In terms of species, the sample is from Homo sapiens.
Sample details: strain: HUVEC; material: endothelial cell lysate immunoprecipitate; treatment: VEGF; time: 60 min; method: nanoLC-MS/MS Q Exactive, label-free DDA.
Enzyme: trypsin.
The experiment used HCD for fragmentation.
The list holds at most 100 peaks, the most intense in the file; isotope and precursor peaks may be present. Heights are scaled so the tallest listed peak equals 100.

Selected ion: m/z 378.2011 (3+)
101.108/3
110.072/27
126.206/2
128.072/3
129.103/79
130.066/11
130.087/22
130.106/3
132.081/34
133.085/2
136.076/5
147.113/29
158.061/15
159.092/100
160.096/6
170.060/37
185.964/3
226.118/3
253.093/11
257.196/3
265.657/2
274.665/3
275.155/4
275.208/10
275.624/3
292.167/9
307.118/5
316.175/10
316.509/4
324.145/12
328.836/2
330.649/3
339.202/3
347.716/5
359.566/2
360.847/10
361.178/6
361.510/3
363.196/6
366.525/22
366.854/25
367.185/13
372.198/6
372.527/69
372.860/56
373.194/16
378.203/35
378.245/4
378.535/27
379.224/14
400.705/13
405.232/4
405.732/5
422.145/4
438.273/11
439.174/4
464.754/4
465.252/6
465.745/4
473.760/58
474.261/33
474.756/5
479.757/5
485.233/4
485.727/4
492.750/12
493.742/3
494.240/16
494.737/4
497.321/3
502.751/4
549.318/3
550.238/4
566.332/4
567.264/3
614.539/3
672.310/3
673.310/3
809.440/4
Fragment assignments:
159.09: imm W
129.10: y1-18
372.53: p-17^3+
473.76: y7^2+
372.86: p-17^3+ iso1
378.20: p^3+
474.26: y7^2+ iso1
147.11: y1
110.07: imm H
378.54: p^3+ iso1
130.09: y1-17
373.19: p-17^3+ iso2
324.15: b2
253.09: int(HD)
438.27: y3
316.18: y7^3+
275.21: y2
292.17: int(YK)
372.20: p-18^3+
465.25: y7-17^2+
160.10: imm W iso1
136.08: imm Y
347.72: y5^2+
550.24: b4-17
275.16: y4-17^2+
464.75: y7-18^2+
485.23: b7-17^2+
566.33: y4
405.23: y6^2+
439.17: b3
316.51: y7^3+ iso1
493.74: b7^2+
130.11: y1-18 iso1
257.20: y2-18
275.62: b4-17^2+
339.20: y5-17^2+
567.26: b4
101.11: imm K
Match: WHDKQYKK
Chance of being right: 0.90
Mods: none
Calculated monoisotopic mass: 1131.5825 Da
Mass error: -0.9 ppm
Explained intensity: 68%
Cleavages seen: 7 of 7